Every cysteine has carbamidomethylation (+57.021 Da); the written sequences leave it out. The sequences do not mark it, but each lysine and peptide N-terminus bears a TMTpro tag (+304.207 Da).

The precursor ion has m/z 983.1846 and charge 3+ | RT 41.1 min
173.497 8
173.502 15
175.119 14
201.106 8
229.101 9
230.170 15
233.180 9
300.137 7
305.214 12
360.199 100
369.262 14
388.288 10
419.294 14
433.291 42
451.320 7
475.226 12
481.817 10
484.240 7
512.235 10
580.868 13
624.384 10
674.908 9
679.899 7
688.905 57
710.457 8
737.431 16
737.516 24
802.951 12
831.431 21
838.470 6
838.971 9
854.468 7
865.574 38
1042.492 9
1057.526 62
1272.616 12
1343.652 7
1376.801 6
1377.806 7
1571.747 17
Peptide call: KQPPTSEPMASQPEGSLVDGQR, 99%
Modified residues: only the fixed ones | Calculated mass: 2946.5366 Da | Error: -1.6 ppm | Backbone bonds with an ion: 14 of 21 | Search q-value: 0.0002 | Protein match: Spectrin beta chain, non-erythrocytic 2 (Sptbn2, Q9QWN8) | Residues the ladder does not order: P4-T5, S11-Q12, P13-E14, G15-V18, G20-Q21
Identified fragments:
173.497 8 ?
173.502 15 ?
175.119 14 y1
201.106 8 PM-CO internal
229.101 9 PM internal
230.170 15 ?
233.180 9 ?
300.137 7 PMA internal
305.214 12 tag ion
360.199 100 y3
369.262 14 b1(2+)
388.288 10 ?
419.294 14 ?
433.291 42 b2(2+)
451.320 7 ?
475.226 12 y4
481.817 10 b3(2+)
484.240 7 PEGSL internal
512.235 10 PPTSE internal
580.868 13 b5(2+)
624.384 10 b6(2+)
674.908 9 ?
679.899 7 b7-H2O(2+)
688.905 57 b7(2+)
710.457 8 ?
737.431 16 b8(2+)
737.516 24 b1
802.951 12 b9(2+)
831.431 21 y8
838.470 6 b10(2+)
838.971 9 b10(2+) iso1
854.468 7 ?
865.574 38 b2
1042.492 9 ?
1057.526 62 y10
1272.616 12 y12
1343.652 7 y13
1376.801 6 b7
1377.806 7 b7 iso1
1571.747 17 y15

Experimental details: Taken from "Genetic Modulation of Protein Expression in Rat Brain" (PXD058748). Origin (species): Rattus norvegicus. Sample conditions: material: whole brain. Proteins were digested with trypsin. Instrument used: Orbitrap Fusion. Fragmentation used: HCD.